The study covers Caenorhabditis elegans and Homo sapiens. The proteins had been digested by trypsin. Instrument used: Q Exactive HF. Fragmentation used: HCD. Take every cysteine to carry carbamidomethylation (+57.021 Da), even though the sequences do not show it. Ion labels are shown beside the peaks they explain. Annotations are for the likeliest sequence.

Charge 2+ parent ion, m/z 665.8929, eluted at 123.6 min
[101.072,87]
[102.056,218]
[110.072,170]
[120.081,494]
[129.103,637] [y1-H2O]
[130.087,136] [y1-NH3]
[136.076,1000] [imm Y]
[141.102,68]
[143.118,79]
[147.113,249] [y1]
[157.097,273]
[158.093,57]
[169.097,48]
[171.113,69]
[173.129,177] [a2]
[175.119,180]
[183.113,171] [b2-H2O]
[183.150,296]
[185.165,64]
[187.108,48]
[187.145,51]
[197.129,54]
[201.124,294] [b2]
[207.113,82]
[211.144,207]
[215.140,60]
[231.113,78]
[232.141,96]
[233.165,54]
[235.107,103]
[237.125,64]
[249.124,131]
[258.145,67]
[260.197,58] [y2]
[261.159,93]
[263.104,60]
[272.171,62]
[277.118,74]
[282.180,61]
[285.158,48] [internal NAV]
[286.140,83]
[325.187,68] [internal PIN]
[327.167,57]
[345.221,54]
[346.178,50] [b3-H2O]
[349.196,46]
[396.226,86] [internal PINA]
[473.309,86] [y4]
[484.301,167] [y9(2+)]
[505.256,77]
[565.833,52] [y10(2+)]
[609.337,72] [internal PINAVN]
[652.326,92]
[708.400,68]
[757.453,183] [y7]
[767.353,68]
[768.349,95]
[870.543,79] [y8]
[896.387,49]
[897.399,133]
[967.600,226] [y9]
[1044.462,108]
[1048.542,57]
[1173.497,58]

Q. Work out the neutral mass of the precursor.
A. 1329.771 Da = 2 × (m/z − 1.00728).

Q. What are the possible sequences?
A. VTYPINAVNVLK, almost certain
Probably mixed in: GVEFEDFCLGR/2 at m/z 664.80, with b2 157.097, y1 175.119, y2 232.141, b3 286.140, y4 505.256, y5 652.326, y6 767.353